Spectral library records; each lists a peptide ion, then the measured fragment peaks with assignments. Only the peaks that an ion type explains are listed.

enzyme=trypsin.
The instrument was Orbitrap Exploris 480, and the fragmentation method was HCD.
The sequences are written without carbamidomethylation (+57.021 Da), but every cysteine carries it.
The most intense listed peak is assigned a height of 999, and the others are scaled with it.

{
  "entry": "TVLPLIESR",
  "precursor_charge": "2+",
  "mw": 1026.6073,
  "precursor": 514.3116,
  "peakList": {"173.128": [637, "a2"], "175.119": [37, "y1"], "183.149": [126, "LP-CO internal"], "201.123": [635, "b2"], "211.144": [114, "LP internal"], "245.125": [12, "y2-NH3"], "262.151": [132, "y2"], "314.208": [29, "b3"], "324.228": [36, "LPL internal"], "357.711": [289, "y6^2"], "391.193": [68, "y3"], "414.253": [30, "y7^2"], "453.272": [29, "PLIE internal"], "487.250": [11, "y4-NH3"], "504.277": [209, "y4"], "617.361": [187, "y5"], "696.404": [22, "y6-H2O"], "697.388": [49, "y6-NH3"], "714.414": [999, "y6"], "810.478": [14, "y7-NH3"], "827.497": [298, "y7"]}
}
Chance of being right: 99%

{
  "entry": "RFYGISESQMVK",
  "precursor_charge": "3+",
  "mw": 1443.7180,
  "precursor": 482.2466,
  "peakList": {"120.081": [999, "imm(F)"], "129.102": [519, "y1-H2O"], "130.086": [156, "y1-NH3"], "136.076": [185, "imm(Y)"], "147.113": [225, "y1"], "246.182": [42, "y2"], "377.222": [40, "y3"], "488.251": [39, "y4-NH3"], "496.268": [53, "a4"], "524.262": [424, "b4"], "592.313": [137, "y5"], "609.351": [135, "a5"], "637.346": [101, "b5"], "706.363": [39, "b6-H2O"], "721.353": [52, "y6"], "808.386": [123, "y7"]}
}
Chance of being right: 99%

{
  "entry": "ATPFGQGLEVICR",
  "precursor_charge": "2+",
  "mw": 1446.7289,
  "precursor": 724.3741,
  "peakList": {"120.081": [119, "imm(F)"], "145.097": [110, "a2"], "155.082": [19, "b2-H2O"], "171.113": [22, "GL internal"], "173.092": [76, "b2"], "175.119": [87, "y1"], "186.088": [16, "GQ internal"], "217.134": [594, "PF-CO internal"], "245.129": [268, "PF internal"], "252.135": [64, "b3-H2O"], "270.145": [17, "b3"], "302.150": [137, "PFG internal"], "318.123": [40, "y2-NH3"], "333.156": [26, "FGQ internal"], "335.150": [93, "y2"], "430.209": [135, "PFGQ internal"], "448.234": [125, "y3"], "456.224": [21, "b5-H2O"], "478.753": [27, "y8-H2O^2"], "487.230": [31, "PFGQG internal"], "487.758": [17, "y8^2"], "547.302": [186, "y4"], "581.292": [18, "y10-NH3^2"], "584.284": [26, "b6-H2O"], "589.803": [24, "y10^2"], "600.312": [34, "PFGQGL internal"], "629.324": [63, "y11-H2O^2"], "629.821": [77, "y11-NH3^2"], "638.329": [511, "y11^2"], "676.344": [285, "y5"], "688.851": [30, "y12^2"], "715.365": [20, "precursor-H2O^2"], "789.428": [133, "y6"], "846.449": [642, "y7"], "956.496": [17, "y8-H2O"], "957.482": [61, "y8-NH3"], "974.508": [191, "y8"], "1014.503": [98, "y9-NH3"], "1031.529": [999, "y9"], "1161.572": [25, "y10-NH3"], "1178.598": [393, "y10"], "1275.650": [229, "y11"]}
}
Chance of being right: 99%

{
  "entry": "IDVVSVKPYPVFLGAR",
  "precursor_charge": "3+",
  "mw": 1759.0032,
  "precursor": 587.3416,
  "peakList": {"120.081": [146, "imm(F)"], "136.076": [34, "imm(Y)"], "159.113": [37, "VS-CO internal"], "171.149": [68, "VV-CO internal"], "175.119": [74, "y1"], "187.108": [83, "VS internal"], "199.144": [48, "VV internal"], "201.123": [174, "a2"], "215.103": [78, "DV internal"], "228.171": [44, "VK internal"], "229.118": [304, "b2"], "233.129": [40, "PY-CO internal"], "261.124": [44, "PY internal"], "268.166": [92, "VVS-H2O internal"], "286.176": [49, "VVS internal"], "303.178": [89, "y3"], "314.172": [38, "DVV internal"], "328.187": [121, "b3"], "380.233": [35, "y7^2"], "389.218": [34, "KPY internal"], "401.202": [32, "DVVS internal"], "416.261": [85, "y4"], "563.329": [241, "y5"], "574.334": [110, "y10^2"], "662.398": [80, "y6"], "667.384": [45, "y12^2"], "716.919": [55, "y13^2"], "759.450": [228, "y7"], "766.454": [33, "y14^2"], "823.966": [62, "y15^2"], "922.513": [61, "y8"], "1001.565": [32, "b9"], "1019.566": [999, "y9"], "1147.660": [110, "y10"], "1333.761": [33, "y12"]}
}
Chance of being right: 99%